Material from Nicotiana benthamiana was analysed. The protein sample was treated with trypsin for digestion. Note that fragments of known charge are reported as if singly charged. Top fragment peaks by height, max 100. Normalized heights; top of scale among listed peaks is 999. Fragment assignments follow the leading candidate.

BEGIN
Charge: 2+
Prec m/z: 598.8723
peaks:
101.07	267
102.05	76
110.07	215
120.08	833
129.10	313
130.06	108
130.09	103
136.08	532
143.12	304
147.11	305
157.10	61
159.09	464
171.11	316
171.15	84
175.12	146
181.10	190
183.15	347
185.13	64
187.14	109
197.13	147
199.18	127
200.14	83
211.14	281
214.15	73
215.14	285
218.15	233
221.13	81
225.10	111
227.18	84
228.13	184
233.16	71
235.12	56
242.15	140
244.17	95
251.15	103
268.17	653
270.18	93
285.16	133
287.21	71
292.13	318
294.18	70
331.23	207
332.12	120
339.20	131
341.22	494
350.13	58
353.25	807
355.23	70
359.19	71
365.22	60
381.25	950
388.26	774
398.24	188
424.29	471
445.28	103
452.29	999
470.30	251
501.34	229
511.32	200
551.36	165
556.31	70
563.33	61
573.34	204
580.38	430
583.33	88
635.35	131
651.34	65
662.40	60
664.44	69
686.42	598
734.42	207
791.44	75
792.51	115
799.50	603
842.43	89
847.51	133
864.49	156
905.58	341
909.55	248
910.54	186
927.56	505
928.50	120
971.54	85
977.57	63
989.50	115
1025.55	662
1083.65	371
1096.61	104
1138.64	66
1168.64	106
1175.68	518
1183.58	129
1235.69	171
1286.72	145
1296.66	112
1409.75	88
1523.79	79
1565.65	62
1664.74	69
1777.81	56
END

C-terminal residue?
K = lysine.

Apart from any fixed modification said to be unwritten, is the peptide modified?
Modifications to report: none.

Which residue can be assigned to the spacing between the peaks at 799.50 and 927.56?
The residue mass of glutamine (Q) is 128.06, which matches the gap of 128.06.

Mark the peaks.
147.11 -> y1; 331.23 -> y3; 445.28 -> y4; 573.34 -> y5; 686.42 -> y6; 799.50 -> y7; 927.56 -> y8; 1083.65 -> y10; 171.11 -> b2; 270.18 -> b3; 398.24 -> b4; 511.32 -> b5; 129.10 -> y1-H2O; 130.09 -> y1-NH3; 556.31 -> y5-NH3; 910.54 -> y8-NH3; 143.12 -> a2; 101.07 -> imm(Q)

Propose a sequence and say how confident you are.
* IGVQIIQNALK	0.95

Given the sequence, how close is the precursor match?
Expected m/z 598.8717; deviation +1.0 ppm.